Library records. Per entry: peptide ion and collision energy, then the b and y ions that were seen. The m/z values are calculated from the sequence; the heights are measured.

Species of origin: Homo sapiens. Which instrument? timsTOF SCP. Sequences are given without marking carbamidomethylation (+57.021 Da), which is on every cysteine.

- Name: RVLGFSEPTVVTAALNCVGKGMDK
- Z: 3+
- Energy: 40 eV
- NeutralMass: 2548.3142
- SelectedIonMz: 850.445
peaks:
• 561.276 | 1000 <y10++>
• 660.383 | 843 <b6>
• 543.801 | 833 <b10++>
• 789.425 | 784 <b7>
• 395.216 | 716 <b7++>
• 643.859 | 716 <b12++>
• 578.297 | 667 <y5>
• 635.318 | 647 <y6>
• 632.313 | 598 <y12++>
• 987.526 | 579 <b9>
• 393.180 | 539 <y3>
• 880.955 | 529 <y17++>
• 443.743 | 480 <b8++>
• 593.335 | 461 <b11++>
• 832.429 | 431 <y16++>
• 426.282 | 402 <b4>
• 682.837 | 402 <y13++>
• 1008.460 | 363 <y9>
• 1185.663 | 363 <b11>
• 494.267 | 353 <b9++>
• 1463.734 | 353 <y14>
• 1263.618 | 333 <y12>
• 369.261 | 304 <b3>
• 714.896 | 294 <b14++>
• 573.351 | 265 <b5>
• 1192.581 | 255 <y11>
• 450.202 | 235 <y4>
• 734.387 | 196 <y7>
• 1364.666 | 186 <y13>
• 894.417 | 88 <y8>
• 1144.598 | 88 <b22++>

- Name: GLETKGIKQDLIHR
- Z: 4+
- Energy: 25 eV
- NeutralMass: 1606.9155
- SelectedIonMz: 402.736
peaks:
• 425.262 | 1000 <y3>
• 312.178 | 752 <y2>
• 604.367 | 679 <y10++>
• 455.267 | 649 <y7++>
• 540.320 | 613 <y9++>
• 654.891 | 474 <y11++>
• 538.346 | 372 <y4>
• 529.298 | 365 <b5>
• 909.526 | 365 <y7>
• 478.282 | 350 <b9++>
• 653.373 | 212 <y5>
• 781.432 | 168 <y6>
• 1079.632 | 80 <y9>

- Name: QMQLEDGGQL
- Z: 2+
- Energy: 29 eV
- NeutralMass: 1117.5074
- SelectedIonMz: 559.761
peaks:
• 859.361 | 1000 <b8>
• 388.165 | 905 <b3>
• 501.249 | 679 <b4>
• 260.106 | 607 <b2>
• 802.340 | 512 <b7>
• 630.292 | 214 <b5>
• 745.319 | 131 <b6>
• 731.357 | 107 <y7>
• 987.420 | 107 <b9>

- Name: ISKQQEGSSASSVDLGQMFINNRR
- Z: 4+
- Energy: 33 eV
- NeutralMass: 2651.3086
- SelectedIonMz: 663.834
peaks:
• 731.883 | 1000 <y12++>
• 445.263 | 769 <y3>
• 624.835 | 692 <y10++>
• 682.349 | 692 <y11++>
• 539.782 | 658 <y8++>
• 568.293 | 632 <y9++>
• 941.465 | 581 <y17++>
• 771.400 | 556 <b7>
• 386.203 | 530 <b7++>
• 585.336 | 530 <b5>
• 329.218 | 521 <b3>
• 672.390 | 521 <y5>
• 429.719 | 504 <b8++>
• 969.976 | 496 <y18++>
• 818.915 | 436 <y14++>
• 293.171 | 427 <b5++>
• 854.433 | 427 <y15++>
• 897.949 | 427 <y16++>
• 457.277 | 410 <b4>
• 775.399 | 402 <y13++>
• 552.270 | 342 <b11++>
• 858.432 | 325 <b8>
• 917.436 | 273 <b18++>
• 945.464 | 248 <b9>
• 1135.579 | 214 <y9>
• 559.306 | 188 <y4>
• 819.458 | 188 <y6>

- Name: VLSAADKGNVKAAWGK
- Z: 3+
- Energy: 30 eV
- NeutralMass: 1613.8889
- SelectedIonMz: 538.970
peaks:
• 701.875 | 1000 <y14++>
• 622.841 | 525 <y12++>
• 390.214 | 516 <y3>
• 437.251 | 516 <y8++>
• 532.288 | 417 <y5>
• 587.322 | 413 <y11++>
• 465.761 | 408 <y9++>
• 478.264 | 399 <b10++>
• 758.418 | 372 <y15++>
• 371.229 | 282 <b4>
• 658.359 | 265 <y13++>
• 529.809 | 260 <y10++>
• 856.452 | 238 <b9>
• 213.160 | 233 <b2>
• 1058.611 | 220 <y10>
• 613.349 | 215 <b13++>
• 557.293 | 202 <b6>
• 442.266 | 193 <b5>
• 660.383 | 188 <y6>
• 542.311 | 152 <b11++>
• 759.451 | 152 <y7>
• 930.516 | 112 <y9>
• 204.134 | 99 <y2>
• 461.251 | 90 <y4>